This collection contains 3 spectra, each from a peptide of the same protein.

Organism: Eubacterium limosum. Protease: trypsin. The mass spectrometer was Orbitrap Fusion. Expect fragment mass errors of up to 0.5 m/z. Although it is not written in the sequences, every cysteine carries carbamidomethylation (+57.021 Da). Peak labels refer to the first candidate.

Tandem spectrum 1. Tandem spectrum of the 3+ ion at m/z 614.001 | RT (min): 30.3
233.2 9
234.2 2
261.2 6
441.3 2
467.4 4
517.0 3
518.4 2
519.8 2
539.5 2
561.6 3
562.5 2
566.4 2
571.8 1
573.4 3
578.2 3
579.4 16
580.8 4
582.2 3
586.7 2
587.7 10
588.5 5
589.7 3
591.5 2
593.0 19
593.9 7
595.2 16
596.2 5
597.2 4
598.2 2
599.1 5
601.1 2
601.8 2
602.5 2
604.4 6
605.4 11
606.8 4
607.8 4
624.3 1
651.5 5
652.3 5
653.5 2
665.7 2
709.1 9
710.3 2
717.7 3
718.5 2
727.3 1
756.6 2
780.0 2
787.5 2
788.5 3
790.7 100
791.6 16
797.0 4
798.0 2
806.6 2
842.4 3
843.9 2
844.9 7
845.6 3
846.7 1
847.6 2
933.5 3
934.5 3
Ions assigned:
233.2	a2
261.2	b2
517.0	y9++
566.4	y10++
595.2	y11++
651.5	y12++
709.1	y13++
790.7	y14++
933.5	y8
Match: FLYDIGVVPTAEPYKK, 0.99

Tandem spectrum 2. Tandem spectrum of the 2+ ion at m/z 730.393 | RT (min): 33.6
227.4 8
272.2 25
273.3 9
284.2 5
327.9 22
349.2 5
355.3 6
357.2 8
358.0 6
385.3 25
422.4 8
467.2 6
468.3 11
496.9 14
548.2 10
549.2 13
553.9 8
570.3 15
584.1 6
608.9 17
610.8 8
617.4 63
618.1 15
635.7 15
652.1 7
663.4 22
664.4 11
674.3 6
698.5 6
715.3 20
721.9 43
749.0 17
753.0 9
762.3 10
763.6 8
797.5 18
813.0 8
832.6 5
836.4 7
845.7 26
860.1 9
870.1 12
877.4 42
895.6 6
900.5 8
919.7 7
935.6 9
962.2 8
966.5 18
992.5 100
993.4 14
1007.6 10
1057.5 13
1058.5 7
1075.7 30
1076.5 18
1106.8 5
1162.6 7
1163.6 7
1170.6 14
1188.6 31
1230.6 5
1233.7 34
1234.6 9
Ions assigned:
227.4	b2
272.2	y2
355.3	b4
385.3	y3
468.3	b5
496.9	y8++
548.2	y4
617.4	y11++
663.4	y5
664.4	y5 13C
698.5	b7
797.5	b8
877.4	y7
992.5	y8
993.4	y8 13C
1075.7	b10
1076.5	b10 13C
1162.6	y10
1170.6	b11-H2O
1188.6	b11
1233.7	y11
1234.6	y11 13C
Match: LLAGLDDVDYLPR, 0.99

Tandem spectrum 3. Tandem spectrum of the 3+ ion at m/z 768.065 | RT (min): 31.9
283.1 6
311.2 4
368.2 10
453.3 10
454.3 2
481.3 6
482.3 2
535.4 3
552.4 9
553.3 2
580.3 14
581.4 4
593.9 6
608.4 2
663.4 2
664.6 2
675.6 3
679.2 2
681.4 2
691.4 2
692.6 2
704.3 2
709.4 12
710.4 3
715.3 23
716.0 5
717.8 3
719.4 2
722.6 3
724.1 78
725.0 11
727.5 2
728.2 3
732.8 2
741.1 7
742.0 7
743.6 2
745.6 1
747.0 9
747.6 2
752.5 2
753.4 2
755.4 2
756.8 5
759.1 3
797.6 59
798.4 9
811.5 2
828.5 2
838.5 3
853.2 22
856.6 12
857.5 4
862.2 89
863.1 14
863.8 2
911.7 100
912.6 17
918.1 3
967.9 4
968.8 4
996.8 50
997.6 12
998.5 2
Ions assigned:
283.1	a2
311.2	b2
368.2	b3
453.3	a4
481.3	b4
482.3	b4 13C
552.4	a5
580.3	b5
581.4	b5 13C
593.9	y12++
675.6	y13++
681.4	a6
691.4	b6-H2O
709.4	b6
710.4	b6 13C
724.1	y14++
797.6	y15++
838.5	b7-H2O
853.2	y16-H2O++
856.6	y8-H2O or b7
862.2	y16++
911.7	y17++
918.1	b17++
967.9	y18++
996.8	y19++
Match: FYGLVEFPYPSGAGLHVGHVR, 0.99

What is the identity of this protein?
Leucine--tRNA ligase (leuS, A0ABT5UUW2).

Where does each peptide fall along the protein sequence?
FYGLVEFPYPSGAGLHVGHVR (34-54), LLAGLDDVDYLPR (202-214), FLYDIGVVPTAEPYKK (552-567).

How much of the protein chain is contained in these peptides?
The peptides include 50 of the 803 residues of the protein (6%).